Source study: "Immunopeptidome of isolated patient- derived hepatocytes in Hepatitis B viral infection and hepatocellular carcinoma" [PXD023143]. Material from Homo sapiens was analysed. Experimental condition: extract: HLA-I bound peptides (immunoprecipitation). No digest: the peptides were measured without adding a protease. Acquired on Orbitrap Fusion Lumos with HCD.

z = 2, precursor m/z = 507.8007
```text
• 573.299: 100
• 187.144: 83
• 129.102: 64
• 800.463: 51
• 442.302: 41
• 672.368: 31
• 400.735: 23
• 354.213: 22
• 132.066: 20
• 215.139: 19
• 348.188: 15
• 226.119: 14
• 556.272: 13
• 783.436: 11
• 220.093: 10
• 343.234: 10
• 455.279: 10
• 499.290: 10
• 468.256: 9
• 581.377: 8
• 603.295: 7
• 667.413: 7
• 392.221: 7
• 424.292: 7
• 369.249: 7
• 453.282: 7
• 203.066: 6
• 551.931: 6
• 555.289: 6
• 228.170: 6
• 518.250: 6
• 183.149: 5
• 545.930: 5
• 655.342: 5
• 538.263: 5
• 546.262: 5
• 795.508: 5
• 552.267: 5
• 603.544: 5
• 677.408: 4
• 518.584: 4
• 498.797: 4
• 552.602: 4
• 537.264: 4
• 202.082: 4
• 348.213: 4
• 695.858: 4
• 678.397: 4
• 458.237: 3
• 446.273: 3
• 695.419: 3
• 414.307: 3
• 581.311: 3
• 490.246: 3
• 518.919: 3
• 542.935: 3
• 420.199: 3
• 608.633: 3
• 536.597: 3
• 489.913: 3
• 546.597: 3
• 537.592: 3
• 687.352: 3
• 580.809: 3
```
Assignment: TIKVPQKNS
Confidence: 0.99
Modified residues: none; Chemical formula: C44H79N13O14; Calculated mass: 1013.5869 Da; Mass error: -0.1 ppm; Bonds covered: 6 of 8; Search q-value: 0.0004; Protein match: Aldehyde dehydrogenase X, mitochondrial (ALDH1B1, P30837); Location: 509-517; Taxon: Homo sapiens
Ions assigned: 573.299 (y5) | 187.144 (a2) | 800.463 (y7) | 442.302 (b4) | 672.368 (y6) | 400.735 (y7^2) | 354.213 (int PQK) | 215.139 (b2) | 348.188 (y3) | 226.119 (int PQ) | 556.272 (y5-NH3) | 783.436 (y7-NH3) | 220.093 (y2) | 343.234 (b3) | 455.279 (b8^2) | 499.290 (precursor-NH3^2) | 468.256 (int PQKN) | 667.413 (b6) | 392.221 (y7-NH3^2) | 424.292 (b4-H2O) | 453.282 (int KVPQ) | 203.066 (y2-NH3) | 555.289 (y5-H2O) | 228.170 (int KV) | 655.342 (y6-NH3) | 795.508 (b7) | 498.797 (precursor-H2O^2) | 202.082 (y2-H2O) | 458.237 (y4-H2O) | 446.273 (b8-H2O^2) | 414.307 (a4)